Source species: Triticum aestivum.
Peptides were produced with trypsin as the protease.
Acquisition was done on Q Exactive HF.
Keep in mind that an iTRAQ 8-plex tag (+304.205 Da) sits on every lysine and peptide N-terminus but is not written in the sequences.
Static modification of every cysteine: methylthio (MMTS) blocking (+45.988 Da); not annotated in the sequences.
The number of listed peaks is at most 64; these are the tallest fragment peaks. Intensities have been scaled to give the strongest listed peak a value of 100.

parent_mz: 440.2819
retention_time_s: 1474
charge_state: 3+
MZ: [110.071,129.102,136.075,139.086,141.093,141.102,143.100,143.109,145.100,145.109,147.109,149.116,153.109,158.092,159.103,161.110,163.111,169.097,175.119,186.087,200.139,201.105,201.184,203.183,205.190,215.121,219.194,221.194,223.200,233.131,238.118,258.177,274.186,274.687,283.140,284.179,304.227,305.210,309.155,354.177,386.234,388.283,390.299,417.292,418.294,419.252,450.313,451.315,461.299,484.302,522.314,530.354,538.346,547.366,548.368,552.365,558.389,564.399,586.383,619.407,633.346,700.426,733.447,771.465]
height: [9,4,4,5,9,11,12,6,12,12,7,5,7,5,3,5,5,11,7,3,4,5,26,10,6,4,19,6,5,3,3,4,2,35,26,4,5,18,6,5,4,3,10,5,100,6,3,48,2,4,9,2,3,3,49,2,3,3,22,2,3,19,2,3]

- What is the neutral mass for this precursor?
  From (m/z − 1.00728) × 3 we get 1317.824 Da.

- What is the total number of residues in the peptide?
  Residues: 7.

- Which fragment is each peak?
  451.315  y1
548.368  y2
274.687  y2^2
619.407  y3
733.447  y4
418.294  b1
586.383  b3
700.426  b4
771.465  b5
530.354  y2-H2O
390.299  a1
558.389  a3
141.102  internal-PA-CO
158.092  internal-AN-CO
169.097  internal-PA
186.087  internal-AN
283.140  internal-PAN
354.177  internal-PANA
305.210  tag ion

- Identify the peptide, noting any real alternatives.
  1. LPANAPK (prob. 98%)

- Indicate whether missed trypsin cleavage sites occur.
  No missed sites.

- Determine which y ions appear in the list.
  y1, y2, y3 and y4.

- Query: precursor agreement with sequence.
  theoretical_mz=440.2816; error=+0.7 ppm.

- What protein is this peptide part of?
  Catalase-1 (CAT1, Q43206), residues 363 to 369 (other genes whose proteins hold it: 7).